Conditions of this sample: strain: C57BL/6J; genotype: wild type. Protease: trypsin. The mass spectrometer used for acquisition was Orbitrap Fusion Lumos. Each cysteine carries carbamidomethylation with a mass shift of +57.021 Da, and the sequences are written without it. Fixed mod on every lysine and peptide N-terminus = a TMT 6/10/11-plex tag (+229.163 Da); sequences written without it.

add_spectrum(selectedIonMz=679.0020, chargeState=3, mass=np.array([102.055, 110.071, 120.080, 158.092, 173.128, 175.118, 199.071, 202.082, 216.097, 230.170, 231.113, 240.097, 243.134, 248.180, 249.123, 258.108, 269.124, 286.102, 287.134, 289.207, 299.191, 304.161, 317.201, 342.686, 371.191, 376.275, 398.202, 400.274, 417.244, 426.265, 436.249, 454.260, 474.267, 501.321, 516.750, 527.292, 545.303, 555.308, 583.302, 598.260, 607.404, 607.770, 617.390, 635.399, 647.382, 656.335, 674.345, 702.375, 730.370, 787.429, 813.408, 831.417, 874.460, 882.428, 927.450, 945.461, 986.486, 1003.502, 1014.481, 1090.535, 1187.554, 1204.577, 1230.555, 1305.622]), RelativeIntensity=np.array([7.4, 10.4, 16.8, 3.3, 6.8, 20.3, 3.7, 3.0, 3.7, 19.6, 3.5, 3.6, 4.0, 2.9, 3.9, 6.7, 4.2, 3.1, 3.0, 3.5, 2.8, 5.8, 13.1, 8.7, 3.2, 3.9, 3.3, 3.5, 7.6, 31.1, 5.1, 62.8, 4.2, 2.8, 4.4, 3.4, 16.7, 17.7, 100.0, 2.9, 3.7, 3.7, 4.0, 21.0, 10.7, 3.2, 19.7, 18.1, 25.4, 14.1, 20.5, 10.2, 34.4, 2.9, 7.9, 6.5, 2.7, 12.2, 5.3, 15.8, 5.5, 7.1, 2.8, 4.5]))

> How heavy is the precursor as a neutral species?
In daltons, 2033.984, from (m/z − 1.00728) × 3.

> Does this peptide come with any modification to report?
No modifications to list.

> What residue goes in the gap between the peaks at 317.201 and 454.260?
gap=137.059; residue=histidine (H); residue mass=137.059

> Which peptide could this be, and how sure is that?
SHEFTNSESLEQLER
Match probability: 0.99
Also possible: nothing close

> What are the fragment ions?
102.055 is imm. E; 110.071 is imm. H; 120.080 is imm. F; 158.092 is y1-NH3; 175.118 is y1; 202.082 is internal-NS; 216.097 is internal-TN; 230.170 is intact tag; 231.113 is internal-FT-H2O; 240.097 is internal-EQ-H2O; 243.134 is internal-LE; 249.123 is internal-FT; 258.108 is internal-EQ; 287.134 is y2-NH3; 289.207 is a1; 304.161 is y2; 317.201 is b1; 371.191 is internal-LEQ; 417.244 is y3; 426.265 is a2; 436.249 is b2-H2O; 454.260 is b2; 516.750 is b7^2+; 527.292 is y4-H2O; 545.303 is y4; 555.308 is a3; 583.302 is b3; 656.335 is y5-H2O; 674.345 is y5; 702.375 is a4; 730.370 is b4; 787.429 is y6; 813.408 is b5-H2O; 831.417 is b5; 874.460 is y7; 927.450 is b6-H2O; 945.461 is b6; 1003.502 is y8; 1014.481 is b7-H2O; 1090.535 is y9; 1187.554 is y10-NH3; 1204.577 is y10; 1230.555 is b9-H2O; 1305.622 is y11